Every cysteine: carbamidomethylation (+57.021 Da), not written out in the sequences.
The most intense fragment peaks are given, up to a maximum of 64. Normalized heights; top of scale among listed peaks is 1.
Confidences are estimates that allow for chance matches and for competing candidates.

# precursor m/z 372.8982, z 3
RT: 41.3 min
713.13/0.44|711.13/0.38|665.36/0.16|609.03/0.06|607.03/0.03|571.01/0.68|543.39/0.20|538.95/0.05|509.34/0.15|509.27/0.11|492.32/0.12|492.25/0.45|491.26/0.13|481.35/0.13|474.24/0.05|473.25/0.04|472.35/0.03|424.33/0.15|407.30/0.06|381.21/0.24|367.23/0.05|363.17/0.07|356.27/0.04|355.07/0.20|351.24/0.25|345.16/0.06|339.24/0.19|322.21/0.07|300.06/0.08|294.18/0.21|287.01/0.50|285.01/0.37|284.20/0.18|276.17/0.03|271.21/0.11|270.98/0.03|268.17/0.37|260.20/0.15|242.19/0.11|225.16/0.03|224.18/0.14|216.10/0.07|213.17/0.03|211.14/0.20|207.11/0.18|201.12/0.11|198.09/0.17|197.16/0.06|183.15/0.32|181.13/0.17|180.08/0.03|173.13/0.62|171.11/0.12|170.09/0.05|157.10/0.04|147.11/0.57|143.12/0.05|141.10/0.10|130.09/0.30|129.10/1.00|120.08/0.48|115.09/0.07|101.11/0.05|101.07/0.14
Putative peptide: KLPIGVQSFK
Estimated probability: 0.99
Modifications: none | Chemical formula: C53H89N13O13 | Precursor error: +2.2 ppm | Cleavages seen: 8 of 9 | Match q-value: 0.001 | Observed mass: 1115.673 Da | Order taken from the database: K1-L2
Peak annotations:
713.13/0.44 = unknown|711.13/0.38 = unknown|665.36/0.16 = y6|609.03/0.06 = unknown|607.03/0.03 = unknown|571.01/0.68 = unknown|543.39/0.20 = unknown|538.95/0.05 = unknown|509.34/0.15 = b5|509.27/0.11 = y4|492.32/0.12 = b5-NH3|492.25/0.45 = y4-NH3|491.26/0.13 = y4-H2O|481.35/0.13 = a5|474.24/0.05 = unknown|473.25/0.04 = unknown|472.35/0.03 = unknown|424.33/0.15 = unknown|407.30/0.06 = unknown|381.21/0.24 = y3|367.23/0.05 = int(PIGV)|363.17/0.07 = int(QSF)|356.27/0.04 = unknown|355.07/0.20 = unknown|351.24/0.25 = unknown|345.16/0.06 = int(QSF-H2O)|339.24/0.19 = b3|322.21/0.07 = b3-NH3|300.06/0.08 = unknown|294.18/0.21 = y2|287.01/0.50 = unknown|285.01/0.37 = unknown|284.20/0.18 = unknown|276.17/0.03 = y2-H2O|271.21/0.11 = unknown|270.98/0.03 = unknown|268.17/0.37 = int(PIG)|260.20/0.15 = unknown|242.19/0.11 = b2|225.16/0.03 = b2-NH3|224.18/0.14 = b2-H2O|216.10/0.07 = unknown|213.17/0.03 = unknown|211.14/0.20 = unknown|207.11/0.18 = unknown|201.12/0.11 = unknown|198.09/0.17 = unknown|197.16/0.06 = unknown|183.15/0.32 = unknown|181.13/0.17 = unknown|180.08/0.03 = unknown|173.13/0.62 = unknown|171.11/0.12 = unknown|170.09/0.05 = unknown|157.10/0.04 = unknown|147.11/0.57 = y1|143.12/0.05 = unknown|141.10/0.10 = unknown|130.09/0.30 = y1-NH3|129.10/1.00 = y1-H2O|120.08/0.48 = immonium F|115.09/0.07 = unknown|101.11/0.05 = a1|101.07/0.14 = immonium Q

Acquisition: Recorded for this sample: organism: Treponema pedis; material: cell pellet. Proteolytic enzyme: trypsin. The experiment used Q Exactive as its mass spectrometer.